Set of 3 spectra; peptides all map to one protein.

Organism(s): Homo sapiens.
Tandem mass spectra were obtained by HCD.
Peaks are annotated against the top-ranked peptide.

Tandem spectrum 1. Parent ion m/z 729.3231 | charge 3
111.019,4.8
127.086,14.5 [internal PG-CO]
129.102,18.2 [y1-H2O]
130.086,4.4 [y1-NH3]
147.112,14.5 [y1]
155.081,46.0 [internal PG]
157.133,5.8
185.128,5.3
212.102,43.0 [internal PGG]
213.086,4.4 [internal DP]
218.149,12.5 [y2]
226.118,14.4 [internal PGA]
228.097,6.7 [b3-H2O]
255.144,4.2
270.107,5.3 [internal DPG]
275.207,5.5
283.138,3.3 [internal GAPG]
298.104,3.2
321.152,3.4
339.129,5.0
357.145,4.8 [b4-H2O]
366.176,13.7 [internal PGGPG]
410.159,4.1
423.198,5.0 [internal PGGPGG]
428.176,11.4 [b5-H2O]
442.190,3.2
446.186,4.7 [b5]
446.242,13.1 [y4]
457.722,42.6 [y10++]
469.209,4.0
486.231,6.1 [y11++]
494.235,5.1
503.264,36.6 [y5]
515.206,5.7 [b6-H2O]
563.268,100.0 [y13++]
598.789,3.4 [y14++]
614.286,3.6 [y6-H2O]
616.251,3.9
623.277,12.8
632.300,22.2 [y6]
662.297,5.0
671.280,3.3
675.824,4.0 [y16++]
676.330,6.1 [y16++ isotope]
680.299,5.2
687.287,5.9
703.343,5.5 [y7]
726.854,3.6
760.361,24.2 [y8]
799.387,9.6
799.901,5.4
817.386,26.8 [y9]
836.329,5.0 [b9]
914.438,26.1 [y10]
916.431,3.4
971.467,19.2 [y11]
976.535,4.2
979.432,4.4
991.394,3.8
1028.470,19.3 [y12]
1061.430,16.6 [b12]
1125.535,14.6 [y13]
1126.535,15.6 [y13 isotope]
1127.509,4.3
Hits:
* SGTEASSTDPGAPGGPGGAEGPMAK, 0.99

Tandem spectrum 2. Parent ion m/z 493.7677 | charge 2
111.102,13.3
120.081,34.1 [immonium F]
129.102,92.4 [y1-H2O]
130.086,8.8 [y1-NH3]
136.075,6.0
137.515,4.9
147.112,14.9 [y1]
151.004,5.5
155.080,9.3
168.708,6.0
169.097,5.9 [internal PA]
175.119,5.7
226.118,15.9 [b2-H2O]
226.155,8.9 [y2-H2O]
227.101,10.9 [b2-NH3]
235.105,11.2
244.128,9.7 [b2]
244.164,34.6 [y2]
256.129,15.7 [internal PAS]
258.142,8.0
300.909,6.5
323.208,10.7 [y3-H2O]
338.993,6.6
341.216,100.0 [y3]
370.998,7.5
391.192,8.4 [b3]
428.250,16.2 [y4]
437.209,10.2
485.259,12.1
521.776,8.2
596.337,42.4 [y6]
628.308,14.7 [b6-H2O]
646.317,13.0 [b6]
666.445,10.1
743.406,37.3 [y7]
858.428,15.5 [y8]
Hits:
* KDFPASPPK, 0.99

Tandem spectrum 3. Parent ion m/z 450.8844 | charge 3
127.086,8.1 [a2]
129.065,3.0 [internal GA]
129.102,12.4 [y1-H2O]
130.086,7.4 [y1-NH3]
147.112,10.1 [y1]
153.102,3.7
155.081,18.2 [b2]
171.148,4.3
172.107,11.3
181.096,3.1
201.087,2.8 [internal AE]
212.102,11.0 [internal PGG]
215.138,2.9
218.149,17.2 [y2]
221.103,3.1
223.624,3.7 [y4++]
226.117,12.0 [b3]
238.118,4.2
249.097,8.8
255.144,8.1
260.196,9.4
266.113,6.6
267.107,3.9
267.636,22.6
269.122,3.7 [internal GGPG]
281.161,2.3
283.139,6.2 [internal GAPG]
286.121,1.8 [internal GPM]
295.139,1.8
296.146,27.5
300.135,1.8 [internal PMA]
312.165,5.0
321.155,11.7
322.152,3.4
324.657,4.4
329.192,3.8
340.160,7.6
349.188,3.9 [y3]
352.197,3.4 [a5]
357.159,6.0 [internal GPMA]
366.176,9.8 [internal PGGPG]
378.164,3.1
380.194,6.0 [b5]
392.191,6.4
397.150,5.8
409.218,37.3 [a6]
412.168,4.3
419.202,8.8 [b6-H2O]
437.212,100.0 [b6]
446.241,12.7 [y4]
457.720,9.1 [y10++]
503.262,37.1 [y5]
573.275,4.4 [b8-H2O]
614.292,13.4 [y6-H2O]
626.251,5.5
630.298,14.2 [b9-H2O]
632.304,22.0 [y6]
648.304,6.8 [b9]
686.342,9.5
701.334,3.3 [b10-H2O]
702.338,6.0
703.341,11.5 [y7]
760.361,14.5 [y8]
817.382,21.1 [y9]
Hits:
* PGAPGGPGGAEGPMAK, 0.99

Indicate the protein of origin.
Ubiquitin-conjugating enzyme E2 S (UBE2S, Q16763).

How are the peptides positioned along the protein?
KDFPASPPK (68-76), SGTEASSTDPGAPGGPGGAEGPMAK (173-197), PGAPGGPGGAEGPMAK (182-197).

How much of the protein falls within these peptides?
15% of the sequence (34 out of 222 residues).